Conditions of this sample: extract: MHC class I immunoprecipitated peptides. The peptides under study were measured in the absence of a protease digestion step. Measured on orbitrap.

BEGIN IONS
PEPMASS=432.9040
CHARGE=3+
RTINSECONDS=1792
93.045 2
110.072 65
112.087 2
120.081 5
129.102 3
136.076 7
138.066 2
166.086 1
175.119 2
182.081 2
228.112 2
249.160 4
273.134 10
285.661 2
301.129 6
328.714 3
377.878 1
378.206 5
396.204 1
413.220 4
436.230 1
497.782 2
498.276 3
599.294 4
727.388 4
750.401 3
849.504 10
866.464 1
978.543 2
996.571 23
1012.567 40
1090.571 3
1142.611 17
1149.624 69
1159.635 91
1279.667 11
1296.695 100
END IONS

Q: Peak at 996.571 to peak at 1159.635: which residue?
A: The observed gap, 163.064, agrees with the residue mass of tyrosine (Y), 163.063.

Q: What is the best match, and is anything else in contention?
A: HYIRKYNRF (confidence 99%)

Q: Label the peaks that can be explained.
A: Imm-H (110.072), Imm-R-NH3 (112.087), Imm-F (120.081), Imm-Y (136.076), y(1) (166.086), a(2) (273.134), b(4)++ (285.661), b(2) (301.129), b(3)-H2O (396.204), y(3) (436.230), y(4) (599.294), y(5) (727.388), y(6)-NH3 (866.464), y(7) (996.571), y(8)-NH3 (1142.611), y(8) (1159.635), parent (1296.695)